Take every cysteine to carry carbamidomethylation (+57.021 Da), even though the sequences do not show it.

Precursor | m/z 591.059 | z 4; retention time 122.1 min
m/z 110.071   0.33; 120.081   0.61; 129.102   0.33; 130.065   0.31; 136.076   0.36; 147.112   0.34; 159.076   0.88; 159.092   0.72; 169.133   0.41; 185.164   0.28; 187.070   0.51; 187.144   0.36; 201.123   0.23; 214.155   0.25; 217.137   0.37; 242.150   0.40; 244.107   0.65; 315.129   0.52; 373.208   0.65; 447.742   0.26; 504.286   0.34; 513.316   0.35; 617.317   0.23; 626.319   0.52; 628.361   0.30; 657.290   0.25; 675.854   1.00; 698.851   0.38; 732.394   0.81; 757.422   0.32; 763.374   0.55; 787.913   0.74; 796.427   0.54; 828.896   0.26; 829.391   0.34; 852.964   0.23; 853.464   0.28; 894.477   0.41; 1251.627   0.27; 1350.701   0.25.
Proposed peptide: DAQVGWIQIVEDLHERVPEK - 0.99
Share of listed intensity explained: 70%; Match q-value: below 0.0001; Observed mass: 2360.207 Da
Annotation:
m/z 110.07: imm H
m/z 129.10: y1-18
m/z 147.11: y1
m/z 159.08: a2
m/z 159.09: imm W
m/z 187.07: b2
m/z 214.16: internal-IQ-28
m/z 242.15: internal-IQ
m/z 244.11: internal-GW
m/z 315.13: b3
m/z 373.21: y3
m/z 447.74: y7^2+
m/z 504.29: y8^2+
m/z 617.32: y10-18^2+
m/z 626.32: y10^2+
m/z 657.29: b6
m/z 675.85: y11^2+
m/z 732.39: y12^2+
m/z 757.42: y6
m/z 787.91: y13-17^2+
m/z 796.43: y13^2+
m/z 852.96: y14^2+
m/z 853.46: y14^2+ 13C
m/z 894.48: y7
m/z 1251.63: y10
m/z 1350.70: y11

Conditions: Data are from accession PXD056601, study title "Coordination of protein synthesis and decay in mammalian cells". The material is from Mus musculus. Cleavage enzyme: trypsin. Acquisition: HCD on Orbitrap Exploris 480.